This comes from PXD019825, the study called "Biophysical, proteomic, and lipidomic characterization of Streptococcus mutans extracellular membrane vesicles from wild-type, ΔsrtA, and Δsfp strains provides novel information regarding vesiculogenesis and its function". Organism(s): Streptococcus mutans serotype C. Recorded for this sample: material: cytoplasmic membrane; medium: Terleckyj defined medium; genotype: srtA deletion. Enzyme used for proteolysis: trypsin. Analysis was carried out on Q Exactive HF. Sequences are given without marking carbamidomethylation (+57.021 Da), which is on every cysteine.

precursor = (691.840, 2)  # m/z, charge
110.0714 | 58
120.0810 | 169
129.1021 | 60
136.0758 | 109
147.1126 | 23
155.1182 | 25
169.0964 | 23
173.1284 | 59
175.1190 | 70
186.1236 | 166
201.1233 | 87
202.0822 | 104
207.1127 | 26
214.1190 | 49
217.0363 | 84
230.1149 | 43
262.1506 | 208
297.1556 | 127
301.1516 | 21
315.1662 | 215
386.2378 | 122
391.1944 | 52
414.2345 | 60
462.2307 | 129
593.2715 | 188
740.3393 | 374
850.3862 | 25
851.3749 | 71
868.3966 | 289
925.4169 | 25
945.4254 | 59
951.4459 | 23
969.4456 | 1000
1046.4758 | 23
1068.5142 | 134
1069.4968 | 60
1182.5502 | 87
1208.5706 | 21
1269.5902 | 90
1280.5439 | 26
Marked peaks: 175.1190 -> y1 | 262.1506 -> y2 | 391.1944 -> y3 | 462.2307 -> y4 | 593.2715 -> y5 | 740.3393 -> y6 | 868.3966 -> y7 | 969.4456 -> y8 | 1068.5142 -> y9 | 1182.5502 -> y10 | 1269.5902 -> y11 | 201.1233 -> b2 | 315.1662 -> b3 | 414.2345 -> b4 | 1208.5706 -> b11 | 850.3862 -> y7-H2O | 851.3749 -> y7-NH3 | 297.1556 -> b3-H2O | 173.1284 -> a2 | 386.2378 -> a4 | 186.1236 -> int. NV-CO | 202.0822 -> int. SN | 214.1190 -> int. NV | 230.1149 -> int. TQ | 301.1516 -> int. SNV | 120.0810 -> imm F
Peptide call: LSNVTQFMAESR (prob. 99%)
Mods: none | Molecular formula: C58H95N17O20S | Explained intensity: 86% | Cleavages seen: 11 of 11 | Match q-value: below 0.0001 | Protein match: Peptide chain release factor 3 (prfC, Q8DV91) | Residues: 331-342 | Neutral mass: 1381.665 Da